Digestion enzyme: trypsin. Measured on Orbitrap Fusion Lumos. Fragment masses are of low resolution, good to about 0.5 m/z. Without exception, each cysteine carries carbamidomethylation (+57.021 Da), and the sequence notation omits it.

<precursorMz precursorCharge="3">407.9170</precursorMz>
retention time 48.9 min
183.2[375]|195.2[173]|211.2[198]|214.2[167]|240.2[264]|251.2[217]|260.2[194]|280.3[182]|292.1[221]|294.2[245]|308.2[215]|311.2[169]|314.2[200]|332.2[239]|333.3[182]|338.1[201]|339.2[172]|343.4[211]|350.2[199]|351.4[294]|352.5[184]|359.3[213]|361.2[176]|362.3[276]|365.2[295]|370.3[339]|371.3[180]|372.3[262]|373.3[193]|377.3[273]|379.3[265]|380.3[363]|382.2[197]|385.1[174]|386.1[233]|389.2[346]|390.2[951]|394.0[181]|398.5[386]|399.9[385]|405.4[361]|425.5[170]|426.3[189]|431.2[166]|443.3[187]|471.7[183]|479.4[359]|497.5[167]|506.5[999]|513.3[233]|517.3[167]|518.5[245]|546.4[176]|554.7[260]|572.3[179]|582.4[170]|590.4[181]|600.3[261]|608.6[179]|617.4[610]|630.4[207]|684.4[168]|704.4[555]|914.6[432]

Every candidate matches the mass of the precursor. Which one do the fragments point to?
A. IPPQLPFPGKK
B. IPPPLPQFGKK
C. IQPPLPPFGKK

IPPPLPQFGKK (B).

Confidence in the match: firm
Assigned peaks: a2 183.2 | b2 211.2 | a3 280.3 | b3 or b6++ 308.2 | y3-H2O 314.2 | y3 332.2 | y10+++ 370.3 | b7++ 372.3 | b4 405.4 | y4 479.4 | y9++ 506.5 | b5 518.5 | y6 704.4 | y8 914.6